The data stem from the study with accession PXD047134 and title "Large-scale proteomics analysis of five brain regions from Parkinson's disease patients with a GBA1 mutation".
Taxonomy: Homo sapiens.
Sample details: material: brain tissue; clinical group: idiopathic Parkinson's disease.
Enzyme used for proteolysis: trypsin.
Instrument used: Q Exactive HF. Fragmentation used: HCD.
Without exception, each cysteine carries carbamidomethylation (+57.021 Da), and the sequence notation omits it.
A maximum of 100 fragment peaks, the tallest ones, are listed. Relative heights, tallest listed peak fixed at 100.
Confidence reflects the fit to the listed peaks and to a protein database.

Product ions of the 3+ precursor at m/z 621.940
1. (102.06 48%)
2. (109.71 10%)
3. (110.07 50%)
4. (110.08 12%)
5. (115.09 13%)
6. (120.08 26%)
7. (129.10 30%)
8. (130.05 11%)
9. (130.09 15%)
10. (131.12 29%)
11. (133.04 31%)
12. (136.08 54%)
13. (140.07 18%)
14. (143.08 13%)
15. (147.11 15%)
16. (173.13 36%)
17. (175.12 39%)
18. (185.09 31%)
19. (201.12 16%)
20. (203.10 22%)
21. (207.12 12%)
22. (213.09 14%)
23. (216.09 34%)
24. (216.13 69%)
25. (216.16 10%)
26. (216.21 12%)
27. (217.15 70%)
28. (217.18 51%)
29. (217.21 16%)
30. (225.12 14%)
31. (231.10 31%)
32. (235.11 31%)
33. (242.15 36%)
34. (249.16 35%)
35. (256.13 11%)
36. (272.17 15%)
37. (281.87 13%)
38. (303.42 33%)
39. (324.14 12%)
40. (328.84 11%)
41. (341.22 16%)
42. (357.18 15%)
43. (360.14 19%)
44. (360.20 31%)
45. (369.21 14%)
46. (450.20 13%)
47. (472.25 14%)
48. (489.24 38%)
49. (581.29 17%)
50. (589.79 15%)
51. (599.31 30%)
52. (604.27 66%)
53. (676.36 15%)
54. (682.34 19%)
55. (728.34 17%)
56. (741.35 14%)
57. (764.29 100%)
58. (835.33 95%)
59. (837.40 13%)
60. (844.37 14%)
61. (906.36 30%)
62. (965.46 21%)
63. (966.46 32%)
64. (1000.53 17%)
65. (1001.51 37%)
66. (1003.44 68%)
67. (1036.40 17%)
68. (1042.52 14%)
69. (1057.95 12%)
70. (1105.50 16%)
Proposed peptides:
* ETPTGLTEEAACDEGQR (firm)
Calculated mass: 1862.7952 Da; Bonds covered: 9 of 16; Protein match: Ankyrin-2 (ANK2, Q01484); Residues: 2338-2354; Organism: Homo sapiens; Observed mass: 1862.798 Da; Residues whose order the peaks leave open: E1-T2, P3-L6, T7-E9, G15-Q16
Explained peaks: 764.29 y6 | 835.33 y7 | 604.27 y5 | 102.06 a1 | 175.12 y1 | 489.24 y4 | 360.20 y3 | 133.04 imm. C(cam) | 231.10 b2 | 906.36 y8 | 599.31 b6 | 203.10 a2 | 682.34 b7-H2O | 360.14 internal-TEE | 581.29 b6-H2O | 357.18 internal-TPTG | 369.21 internal-PTGL | 213.09 b2-H2O | 256.13 internal-PTG